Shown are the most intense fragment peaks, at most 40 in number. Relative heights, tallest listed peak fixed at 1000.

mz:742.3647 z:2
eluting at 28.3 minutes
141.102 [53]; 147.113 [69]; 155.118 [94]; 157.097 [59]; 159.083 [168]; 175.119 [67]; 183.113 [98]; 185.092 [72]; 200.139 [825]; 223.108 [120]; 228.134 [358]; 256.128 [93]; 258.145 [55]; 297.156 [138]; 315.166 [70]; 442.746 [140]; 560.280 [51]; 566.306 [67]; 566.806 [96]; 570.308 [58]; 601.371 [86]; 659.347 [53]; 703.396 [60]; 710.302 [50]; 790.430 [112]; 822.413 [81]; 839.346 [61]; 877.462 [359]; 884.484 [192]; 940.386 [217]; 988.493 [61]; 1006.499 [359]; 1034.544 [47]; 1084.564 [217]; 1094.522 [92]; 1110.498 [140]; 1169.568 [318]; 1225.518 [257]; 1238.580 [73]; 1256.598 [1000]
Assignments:
ion	m/z
y11+	1256.60
a2+	200.14
y8+	877.46
y9+	1006.50
b2+	228.13
y10+	1169.57
b3-H2O+	297.16
y7+	790.43
y11-H2O+	1238.58
b3+	315.17
y1+	147.11
y9-H2O+	988.49
y6+	703.40
First choice: NISYESSSNELIK (0.99)
Modified residues: none
Explained intensity: 58%
Bond coverage: 7 of 12
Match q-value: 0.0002
Precursor neutral mass: 1482.715 Da
Order taken from the database: N1-I2, S8-I12

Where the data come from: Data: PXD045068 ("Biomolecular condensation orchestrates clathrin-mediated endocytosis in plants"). This one is from Arabidopsis thaliana. The study asks how the disordered TPLATE complex subunits AtEH1 and AtEH2 drive biomolecular condensation during clathrin-mediated endocytosis in plants. Proximity labelling with AtEH1 fused to TurboID in Arabidopsis cell suspension cultures identified proximal proteins, compared against a large set of TurboID experiments with unrelated baits. Sample details: strain: PSB-D; material: cell suspension culture. Digest: trypsin. Analysis was carried out on Q Exactive.